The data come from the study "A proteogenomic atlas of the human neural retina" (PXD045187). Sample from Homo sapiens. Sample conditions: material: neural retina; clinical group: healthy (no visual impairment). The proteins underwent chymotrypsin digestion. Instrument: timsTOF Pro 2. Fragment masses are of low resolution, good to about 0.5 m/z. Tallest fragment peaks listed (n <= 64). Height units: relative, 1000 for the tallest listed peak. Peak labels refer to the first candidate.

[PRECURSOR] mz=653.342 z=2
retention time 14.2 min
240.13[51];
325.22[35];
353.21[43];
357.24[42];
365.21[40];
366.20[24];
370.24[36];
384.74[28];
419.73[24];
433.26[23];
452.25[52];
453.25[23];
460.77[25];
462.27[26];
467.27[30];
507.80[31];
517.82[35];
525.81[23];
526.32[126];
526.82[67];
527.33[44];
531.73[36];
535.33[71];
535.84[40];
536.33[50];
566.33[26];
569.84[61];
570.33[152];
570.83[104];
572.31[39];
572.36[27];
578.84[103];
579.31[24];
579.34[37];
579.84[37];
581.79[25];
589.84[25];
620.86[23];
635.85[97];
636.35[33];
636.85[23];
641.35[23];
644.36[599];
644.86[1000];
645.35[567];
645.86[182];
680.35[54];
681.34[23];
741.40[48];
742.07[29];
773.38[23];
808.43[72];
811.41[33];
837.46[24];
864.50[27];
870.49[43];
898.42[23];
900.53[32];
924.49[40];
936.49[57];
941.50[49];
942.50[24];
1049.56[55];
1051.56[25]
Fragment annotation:
mz,ion
240.13,b2-NH3
353.21,b3-NH3
365.21,y3
370.24,b3
452.25,y4
526.32,b9-H2O 2+
578.84,b10 2+
644.36,parent-H2O 2+
680.35,y6
681.34,y6 M+1
741.40,b6
808.43,y7
837.46,b7-NH3
924.49,b8-NH3
936.49,y8
941.50,b8
942.50,b8 M+1
1049.56,y9
1051.56,b9-H2O
Likeliest peptide: QQLQKDLSKSM [0.99]
Chemical formula: C54H96N16O19S | Theoretical neutral mass: 1304.6758 Da | Explained intensity: 31% | Bonds covered: 8 of 10 | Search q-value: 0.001 | From protein: Prefoldin subunit 6 (PFDN6, O15212) | Precursor neutral mass: 1304.669 Da | Cleavage: one end was not made by the enzyme | Order not fixed by the main ion series: K9-S10